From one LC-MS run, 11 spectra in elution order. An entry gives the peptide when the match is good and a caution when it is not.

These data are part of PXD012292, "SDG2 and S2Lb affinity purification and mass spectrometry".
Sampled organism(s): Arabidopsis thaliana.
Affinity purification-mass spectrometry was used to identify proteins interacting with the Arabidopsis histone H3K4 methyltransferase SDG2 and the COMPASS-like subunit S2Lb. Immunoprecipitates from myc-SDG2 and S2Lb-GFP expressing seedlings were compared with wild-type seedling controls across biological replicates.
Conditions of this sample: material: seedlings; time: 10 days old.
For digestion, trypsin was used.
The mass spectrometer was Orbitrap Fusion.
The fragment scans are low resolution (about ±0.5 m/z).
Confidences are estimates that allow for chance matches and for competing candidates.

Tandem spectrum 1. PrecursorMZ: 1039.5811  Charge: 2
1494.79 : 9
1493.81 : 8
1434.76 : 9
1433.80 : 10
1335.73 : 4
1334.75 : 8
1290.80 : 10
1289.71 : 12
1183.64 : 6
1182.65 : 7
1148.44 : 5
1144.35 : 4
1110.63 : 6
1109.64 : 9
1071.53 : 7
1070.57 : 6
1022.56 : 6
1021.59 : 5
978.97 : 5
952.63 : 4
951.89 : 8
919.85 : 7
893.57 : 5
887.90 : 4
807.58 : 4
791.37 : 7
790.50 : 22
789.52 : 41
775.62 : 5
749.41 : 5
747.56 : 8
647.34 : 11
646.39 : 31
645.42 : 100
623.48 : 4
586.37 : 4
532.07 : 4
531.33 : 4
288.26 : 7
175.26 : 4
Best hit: no reliable match

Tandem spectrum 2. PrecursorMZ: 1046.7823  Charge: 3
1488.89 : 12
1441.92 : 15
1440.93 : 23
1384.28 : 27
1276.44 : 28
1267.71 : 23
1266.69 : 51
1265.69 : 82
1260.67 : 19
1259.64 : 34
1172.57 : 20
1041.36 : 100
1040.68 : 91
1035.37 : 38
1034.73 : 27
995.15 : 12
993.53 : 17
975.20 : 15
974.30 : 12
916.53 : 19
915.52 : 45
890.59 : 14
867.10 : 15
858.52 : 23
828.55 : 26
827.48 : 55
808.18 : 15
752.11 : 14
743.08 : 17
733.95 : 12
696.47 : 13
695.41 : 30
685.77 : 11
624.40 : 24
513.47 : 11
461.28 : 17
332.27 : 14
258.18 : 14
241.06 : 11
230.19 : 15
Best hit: QENSEGAQEHQYTFTQSEQGYAYENAK picked at isotope +1
ID confidence: 40%
Could also be: QEN[Deamidated]SEGAQEHQYTFTQSEQGYAYENAK (prob. 20%); QENSEGAQ[Deamidated]EHQYTFTQSEQGYAYENAK (prob. 15%); QENSEGAQEHQ[Deamidated]YTFTQSEQGYAYENAK (prob. 5%)
What each peak is (first sequence):
1488.89 : 12 ?
1441.92 : 15 ?
1440.93 : 23 y25++
1384.28 : 27 ?
1276.44 : 28 ?
1267.71 : 23 ?
1266.69 : 51 ?
1265.69 : 82 ?
1260.67 : 19 y11 iso1
1259.64 : 34 y11
1172.57 : 20 y10
1041.36 : 100 ?
1040.68 : 91 precursor-H2O+++
1035.37 : 38 ?
1034.73 : 27 ?
995.15 : 12 ?
993.53 : 17 ?
975.20 : 15 ?
974.30 : 12 ?
916.53 : 19 y8 iso1
915.52 : 45 y8
890.59 : 14 ?
867.10 : 15 b15-H2O++
858.52 : 23 y7
828.55 : 26 b8-NH3 iso1
827.48 : 55 b8-NH3
808.18 : 15 y20+++
752.11 : 14 b13++
743.08 : 17 b13-H2O++
733.95 : 12 ?
696.47 : 13 y6 iso1
695.41 : 30 y6
685.77 : 11 ?
624.40 : 24 y5
513.47 : 11 ?
461.28 : 17 y4
332.27 : 14 y3
258.18 : 14 b2
241.06 : 11 b2-NH3
230.19 : 15 a2

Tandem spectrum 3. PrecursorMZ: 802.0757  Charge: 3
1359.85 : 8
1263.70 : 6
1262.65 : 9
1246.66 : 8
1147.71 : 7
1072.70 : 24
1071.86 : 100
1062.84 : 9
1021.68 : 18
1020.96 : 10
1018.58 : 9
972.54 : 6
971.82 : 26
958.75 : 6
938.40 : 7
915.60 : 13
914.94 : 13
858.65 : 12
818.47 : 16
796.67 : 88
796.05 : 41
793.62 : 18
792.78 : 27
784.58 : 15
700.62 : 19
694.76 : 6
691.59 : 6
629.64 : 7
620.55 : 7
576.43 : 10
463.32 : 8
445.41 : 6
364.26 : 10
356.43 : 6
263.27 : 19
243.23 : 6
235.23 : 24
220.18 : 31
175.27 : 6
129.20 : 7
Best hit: [Delta:H(2)C(2)]-VHTVLISTQHDETVTNDEIAR
ID confidence: 75%
Could also be: -
What each peak is:
1359.85 : 8 ?
1263.70 : 6 y11 iso1
1262.65 : 9 y11
1246.66 : 8 ?
1147.71 : 7 y10
1072.70 : 24 ?
1071.86 : 100 y19++
1062.84 : 9 y19-H2O++
1021.68 : 18 ?
1020.96 : 10 y18++
1018.58 : 9 y9
972.54 : 6 ?
971.82 : 26 y17++
958.75 : 6 ?
938.40 : 7 ?
915.60 : 13 ?
914.94 : 13 y16++
858.65 : 12 y15++
818.47 : 16 y7
796.67 : 88 ?
796.05 : 41 precursor-H2O+++
793.62 : 18 ?
792.78 : 27 ?
784.58 : 15 ?
700.62 : 19 y12++
694.76 : 6 ?
691.59 : 6 y12-H2O++
629.64 : 7 b11++
620.55 : 7 b11-H2O++
576.43 : 10 b5
463.32 : 8 b4
445.41 : 6 b4-H2O
364.26 : 10 b3
356.43 : 6 ?
263.27 : 19 b2
243.23 : 6 ?
235.23 : 24 a2
220.18 : 31 ?
175.27 : 6 y1
129.20 : 7 ?

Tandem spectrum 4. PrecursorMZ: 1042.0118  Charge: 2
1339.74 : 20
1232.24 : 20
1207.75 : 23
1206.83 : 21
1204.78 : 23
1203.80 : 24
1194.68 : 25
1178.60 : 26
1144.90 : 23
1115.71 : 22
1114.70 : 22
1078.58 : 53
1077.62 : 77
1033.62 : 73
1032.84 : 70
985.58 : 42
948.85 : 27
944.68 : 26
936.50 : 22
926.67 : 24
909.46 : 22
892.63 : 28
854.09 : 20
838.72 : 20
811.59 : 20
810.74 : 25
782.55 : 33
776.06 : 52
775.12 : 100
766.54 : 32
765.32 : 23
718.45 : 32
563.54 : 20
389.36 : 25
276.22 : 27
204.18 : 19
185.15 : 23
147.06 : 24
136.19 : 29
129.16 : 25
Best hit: VISYGPC[Carbamidomethyl]QTPTLGFC[Carbamidomethyl]VQR
ID confidence: 75%
Could also be: -
What each peak is:
1339.74 : 20 ?
1232.24 : 20 ?
1207.75 : 23 ?
1206.83 : 21 ?
1204.78 : 23 ?
1203.80 : 24 ?
1194.68 : 25 ?
1178.60 : 26 y10
1144.90 : 23 ?
1115.71 : 22 ?
1114.70 : 22 ?
1078.58 : 53 y9 iso1
1077.62 : 77 y9
1033.62 : 73 ?
1032.84 : 70 precursor-H2O++
985.58 : 42 ?
948.85 : 27 ?
944.68 : 26 ?
936.50 : 22 ?
926.67 : 24 ?
909.46 : 22 ?
892.63 : 28 y15++
854.09 : 20 ?
838.72 : 20 ?
811.59 : 20 ?
810.74 : 25 ?
782.55 : 33 y13++
776.06 : 52 ?
775.12 : 100 ?
766.54 : 32 y6
765.32 : 23 ?
718.45 : 32 ?
563.54 : 20 ?
389.36 : 25 ?
276.22 : 27 ?
204.18 : 19 ?
185.15 : 23 a2
147.06 : 24 ?
136.19 : 29 Imm-Y
129.16 : 25 ?

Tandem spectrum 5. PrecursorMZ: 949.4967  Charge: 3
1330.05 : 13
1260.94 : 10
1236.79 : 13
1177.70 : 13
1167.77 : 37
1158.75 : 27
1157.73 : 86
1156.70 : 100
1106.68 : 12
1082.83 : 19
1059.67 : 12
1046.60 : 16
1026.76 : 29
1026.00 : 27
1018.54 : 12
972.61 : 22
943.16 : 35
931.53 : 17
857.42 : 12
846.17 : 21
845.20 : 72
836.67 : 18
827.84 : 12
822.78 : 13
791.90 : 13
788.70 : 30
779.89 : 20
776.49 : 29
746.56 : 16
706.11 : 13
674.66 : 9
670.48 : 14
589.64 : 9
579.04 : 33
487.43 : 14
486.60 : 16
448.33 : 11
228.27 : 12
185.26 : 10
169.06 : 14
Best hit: FSGRPGINYGQLGNNLPSPSDSVNLIK picked at isotope +2
ID confidence: 90%
Could also be: -
Elemental formula: C125H198N36O40; Monoisotopic mass: 2843.4566 Da; Intensity explained: 49%; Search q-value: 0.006
What each peak is:
1330.05 : 13 ?
1260.94 : 10 ?
1236.79 : 13 b24++
1177.70 : 13 b11
1167.77 : 37 ?
1158.75 : 27 ?
1157.73 : 86 y11 iso1
1156.70 : 100 y11
1106.68 : 12 ?
1082.83 : 19 ?
1059.67 : 12 y10
1046.60 : 16 ?
1026.76 : 29 ?
1026.00 : 27 ?
1018.54 : 12 ?
972.61 : 22 y9
943.16 : 35 precursor-H2O+++
931.53 : 17 ?
857.42 : 12 ?
846.17 : 21 ?
845.20 : 72 b16++
836.67 : 18 ?
827.84 : 12 ?
822.78 : 13 ?
791.90 : 13 ?
788.70 : 30 b15++ or y7
779.89 : 20 ?
776.49 : 29 ?
746.56 : 16 ?
706.11 : 13 ?
674.66 : 9 b13++
670.48 : 14 ?
589.64 : 9 b11++
579.04 : 33 y11++
487.43 : 14 ?
486.60 : 16 ?
448.33 : 11 b4
228.27 : 12 ?
185.26 : 10 ?
169.06 : 14 ?

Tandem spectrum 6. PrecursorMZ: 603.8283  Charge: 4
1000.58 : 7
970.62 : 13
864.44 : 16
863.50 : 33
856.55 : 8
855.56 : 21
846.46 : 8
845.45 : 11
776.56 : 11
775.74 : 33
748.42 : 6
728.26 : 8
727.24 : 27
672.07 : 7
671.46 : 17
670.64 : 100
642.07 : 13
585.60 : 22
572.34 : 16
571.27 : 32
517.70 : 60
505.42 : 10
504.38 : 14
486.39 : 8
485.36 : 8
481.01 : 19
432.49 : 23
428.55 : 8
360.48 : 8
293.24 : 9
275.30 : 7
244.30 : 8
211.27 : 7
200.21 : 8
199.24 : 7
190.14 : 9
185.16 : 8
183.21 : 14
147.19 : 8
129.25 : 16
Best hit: [Acetyl]-LHPGGPFDPLGLAKDPEQGALLK
ID confidence: 85%
Could also be: -
Elemental formula: C111H174N28O32; Monoisotopic mass: 2411.2849 Da; Precursor error: -0.3 ppm; Intensity explained: 71%; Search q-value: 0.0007
What each peak is:
1000.58 : 7 ?
970.62 : 13 y9
864.44 : 16 b8 iso1
863.50 : 33 b8
856.55 : 8 y8 iso1
855.56 : 21 y8
846.46 : 8 b8-H2O iso1
845.45 : 11 b8-H2O
776.56 : 11 ?
775.74 : 33 y15++
748.42 : 6 b7
728.26 : 8 ?
727.24 : 27 y14++
672.07 : 7 ?
671.46 : 17 ?
670.64 : 100 y13++
642.07 : 13 y12++
585.60 : 22 y11++
572.34 : 16 ?
571.27 : 32 ?
517.70 : 60 y15+++
505.42 : 10 ?
504.38 : 14 b5
486.39 : 8 ?
485.36 : 8 y14+++
481.01 : 19 b9++
432.49 : 23 b8++
428.55 : 8 ?
360.48 : 8 ?
293.24 : 9 b2
275.30 : 7 b2-H2O
244.30 : 8 ?
211.27 : 7 ?
200.21 : 8 ?
199.24 : 7 ?
190.14 : 9 ?
185.16 : 8 ?
183.21 : 14 ?
147.19 : 8 y1
129.25 : 16 y1-H2O

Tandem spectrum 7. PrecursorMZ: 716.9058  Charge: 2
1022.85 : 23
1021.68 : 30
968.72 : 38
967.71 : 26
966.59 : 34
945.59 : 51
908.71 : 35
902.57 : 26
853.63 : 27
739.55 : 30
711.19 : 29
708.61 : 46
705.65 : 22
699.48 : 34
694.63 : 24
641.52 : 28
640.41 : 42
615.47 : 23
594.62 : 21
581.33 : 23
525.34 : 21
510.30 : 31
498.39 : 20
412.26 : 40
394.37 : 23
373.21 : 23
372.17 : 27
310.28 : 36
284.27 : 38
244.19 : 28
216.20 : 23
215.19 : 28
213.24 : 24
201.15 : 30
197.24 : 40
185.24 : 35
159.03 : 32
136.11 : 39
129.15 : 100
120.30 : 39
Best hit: [Delta:H(2)C(2)]-LGSQLDVLASIKY
ID confidence: 90%
Could also be: -
Monoisotopic mass: 1431.7973 Da; Precursor error: -0.2 ppm; Intensity explained: 37%; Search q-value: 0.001
What each peak is:
1022.85 : 23 y9 iso1
1021.68 : 30 y9
968.72 : 38 ?
967.71 : 26 ?
966.59 : 34 ?
945.59 : 51 ?
908.71 : 35 y8
902.57 : 26 ?
853.63 : 27 ?
739.55 : 30 b7
711.19 : 29 ?
708.61 : 46 ?
705.65 : 22 ?
699.48 : 34 ?
694.63 : 24 y6
641.52 : 28 ?
640.41 : 42 b6
615.47 : 23 ?
594.62 : 21 ?
581.33 : 23 y5
525.34 : 21 b5
510.30 : 31 y4
498.39 : 20 ?
412.26 : 40 b4
394.37 : 23 b4-H2O
373.21 : 23 ?
372.17 : 27 ?
310.28 : 36 y2
284.27 : 38 b3
244.19 : 28 ?
216.20 : 23 ?
215.19 : 28 ?
213.24 : 24 ?
201.15 : 30 ?
197.24 : 40 b2
185.24 : 35 ?
159.03 : 32 ?
136.11 : 39 Imm-Y
129.15 : 100 ?
120.30 : 39 ?

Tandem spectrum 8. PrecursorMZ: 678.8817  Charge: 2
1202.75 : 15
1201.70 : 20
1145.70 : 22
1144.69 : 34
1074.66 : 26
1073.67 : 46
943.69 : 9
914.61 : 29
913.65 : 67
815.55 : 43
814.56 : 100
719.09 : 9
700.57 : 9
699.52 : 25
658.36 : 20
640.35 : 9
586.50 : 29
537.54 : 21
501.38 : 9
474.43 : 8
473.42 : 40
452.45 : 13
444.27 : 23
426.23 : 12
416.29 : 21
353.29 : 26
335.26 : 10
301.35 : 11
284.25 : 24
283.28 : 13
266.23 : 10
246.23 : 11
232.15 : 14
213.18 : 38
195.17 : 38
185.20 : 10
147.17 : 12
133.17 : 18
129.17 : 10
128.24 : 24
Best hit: [Acetyl]-LGAC[Carbamidomethyl]VDLLGGLVK
ID confidence: 75%
Could also be: -
What each peak is:
1202.75 : 15 y12 iso1
1201.70 : 20 y12
1145.70 : 22 y11 iso1
1144.69 : 34 y11
1074.66 : 26 y10 iso1
1073.67 : 46 y10
943.69 : 9 ?
914.61 : 29 y9 iso1
913.65 : 67 y9
815.55 : 43 y8 iso1
814.56 : 100 y8
719.09 : 9 ?
700.57 : 9 y7 iso1
699.52 : 25 y7
658.36 : 20 b6
640.35 : 9 b6-H2O
586.50 : 29 y6
537.54 : 21 y10++
501.38 : 9 ?
474.43 : 8 y5 iso1
473.42 : 40 y5
452.45 : 13 ?
444.27 : 23 b4
426.23 : 12 b4-H2O
416.29 : 21 y4 or a4
353.29 : 26 ?
335.26 : 10 ?
301.35 : 11 ?
284.25 : 24 b3
283.28 : 13 ?
266.23 : 10 b3-H2O
246.23 : 11 y2
232.15 : 14 ?
213.18 : 38 b2
195.17 : 38 b2-H2O
185.20 : 10 a2
147.17 : 12 y1
133.17 : 18 ?
129.17 : 10 ?
128.24 : 24 a1

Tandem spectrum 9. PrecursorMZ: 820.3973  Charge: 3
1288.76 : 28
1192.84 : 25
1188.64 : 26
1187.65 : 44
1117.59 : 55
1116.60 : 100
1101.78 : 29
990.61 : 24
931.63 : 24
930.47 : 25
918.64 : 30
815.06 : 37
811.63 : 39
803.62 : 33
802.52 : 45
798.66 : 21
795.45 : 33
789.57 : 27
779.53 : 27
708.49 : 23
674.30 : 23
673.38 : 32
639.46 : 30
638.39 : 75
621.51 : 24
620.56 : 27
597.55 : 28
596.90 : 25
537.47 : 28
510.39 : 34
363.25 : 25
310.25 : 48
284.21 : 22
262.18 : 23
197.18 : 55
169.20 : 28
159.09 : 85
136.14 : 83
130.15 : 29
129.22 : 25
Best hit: [Delta:H(2)C(2)]-IGILNTPSWYTAGEQEYFTDK
ID confidence: 80%
Could also be: -
What each peak is:
1288.76 : 28 y11
1192.84 : 25 ?
1188.64 : 26 y10 iso1
1187.65 : 44 y10
1117.59 : 55 y9 iso1
1116.60 : 100 y9
1101.78 : 29 ?
990.61 : 24 b9-H2O
931.63 : 24 ?
930.47 : 25 y7
918.64 : 30 ?
815.06 : 37 ?
811.63 : 39 ?
803.62 : 33 ?
802.52 : 45 y6
798.66 : 21 ?
795.45 : 33 ?
789.57 : 27 ?
779.53 : 27 ?
708.49 : 23 ?
674.30 : 23 ?
673.38 : 32 y5
639.46 : 30 b6 iso1
638.39 : 75 b6
621.51 : 24 ?
620.56 : 27 b6-H2O
597.55 : 28 ?
596.90 : 25 ?
537.47 : 28 b5
510.39 : 34 y4
363.25 : 25 y3
310.25 : 48 b3
284.21 : 22 ?
262.18 : 23 y2
197.18 : 55 b2
169.20 : 28 a2
159.09 : 85 Imm-W
136.14 : 83 Imm-Y
130.15 : 29 y1-NH3
129.22 : 25 y1-H2O

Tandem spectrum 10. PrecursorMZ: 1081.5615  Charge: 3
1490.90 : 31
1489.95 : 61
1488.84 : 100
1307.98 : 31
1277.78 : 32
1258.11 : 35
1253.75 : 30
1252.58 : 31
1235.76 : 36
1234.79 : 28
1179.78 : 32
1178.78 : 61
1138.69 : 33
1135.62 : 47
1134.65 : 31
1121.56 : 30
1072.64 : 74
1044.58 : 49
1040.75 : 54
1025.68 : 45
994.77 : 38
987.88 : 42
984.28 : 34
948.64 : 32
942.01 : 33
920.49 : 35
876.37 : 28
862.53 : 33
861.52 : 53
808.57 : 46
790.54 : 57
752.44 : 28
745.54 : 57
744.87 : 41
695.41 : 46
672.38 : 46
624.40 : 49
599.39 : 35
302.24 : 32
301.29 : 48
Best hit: TAELATQYYINPATSQPN[Deamidated]VSGLILAGSADFK picked at isotope +1
ID confidence: 30%
Could also be: TAELATQYYINPATSQPNVSGLILAGSADFK picked at isotope +2 (prob. 30%); TAELATQYYIN[Deamidated]PATSQPNVSGLILAGSADFK picked at isotope +1 (prob. 15%); TAELATQYYINPATSQ[Deamidated]PNVSGLILAGSADFK picked at isotope +1 (prob. 10%)
A deamidated peptide is hard to tell from a heavier isotope of the unmodified one.
What each peak is (first sequence):
1490.90 : 31 ?
1489.95 : 61 ?
1488.84 : 100 ?
1307.98 : 31 ?
1277.78 : 32 y13
1258.11 : 35 ?
1253.75 : 30 ?
1252.58 : 31 ?
1235.76 : 36 ?
1234.79 : 28 ?
1179.78 : 32 y12 iso1
1178.78 : 61 y12
1138.69 : 33 ?
1135.62 : 47 ?
1134.65 : 31 ?
1121.56 : 30 ?
1072.64 : 74 ?
1044.58 : 49 y21++
1040.75 : 54 ?
1025.68 : 45 ?
994.77 : 38 ?
987.88 : 42 y20++
984.28 : 34 ?
948.64 : 32 ?
942.01 : 33 ?
920.49 : 35 ?
876.37 : 28 ?
862.53 : 33 b8-NH3 iso1
861.52 : 53 b8-NH3
808.57 : 46 y8
790.54 : 57 ?
752.44 : 28 ?
745.54 : 57 y15++
744.87 : 41 ?
695.41 : 46 y7
672.38 : 46 ?
624.40 : 49 y6
599.39 : 35 ?
302.24 : 32 ?
301.29 : 48 ?

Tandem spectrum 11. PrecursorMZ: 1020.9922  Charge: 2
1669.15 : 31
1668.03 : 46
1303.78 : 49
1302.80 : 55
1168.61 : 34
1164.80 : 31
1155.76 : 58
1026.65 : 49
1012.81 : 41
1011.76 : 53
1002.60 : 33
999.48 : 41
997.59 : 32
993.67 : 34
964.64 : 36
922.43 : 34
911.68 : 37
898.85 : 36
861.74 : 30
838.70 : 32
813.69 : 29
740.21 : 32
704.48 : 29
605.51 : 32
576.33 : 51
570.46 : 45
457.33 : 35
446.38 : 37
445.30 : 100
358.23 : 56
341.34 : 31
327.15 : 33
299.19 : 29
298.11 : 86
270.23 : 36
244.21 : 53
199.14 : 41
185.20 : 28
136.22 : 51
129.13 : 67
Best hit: [Delta:H(2)C(2)]-DGVFMYFEDNAGVIVNPK
ID confidence: 85%
Could also be: -
Monoisotopic mass: 2039.9663 Da; Precursor error: +1.8 ppm; Intensity explained: 58%; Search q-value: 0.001
What each peak is:
1669.15 : 31 ?
1668.03 : 46 ?
1303.78 : 49 y12 iso1
1302.80 : 55 y12
1168.61 : 34 ?
1164.80 : 31 ?
1155.76 : 58 y11
1026.65 : 49 y10
1012.81 : 41 ?
1011.76 : 53 precursor-H2O++
1002.60 : 33 ?
999.48 : 41 ?
997.59 : 32 b8-H2O
993.67 : 34 ?
964.64 : 36 ?
922.43 : 34 ?
911.68 : 37 y9
898.85 : 36 ?
861.74 : 30 ?
838.70 : 32 ?
813.69 : 29 ?
740.21 : 32 ?
704.48 : 29 ?
605.51 : 32 ?
576.33 : 51 b5
570.46 : 45 y5
457.33 : 35 y4
446.38 : 37 b4 iso1
445.30 : 100 b4
358.23 : 56 y3
341.34 : 31 ?
327.15 : 33 ?
299.19 : 29 ?
298.11 : 86 b3
270.23 : 36 a3
244.21 : 53 y2
199.14 : 41 b2
185.20 : 28 ?
136.22 : 51 Imm-Y
129.13 : 67 y1-H2O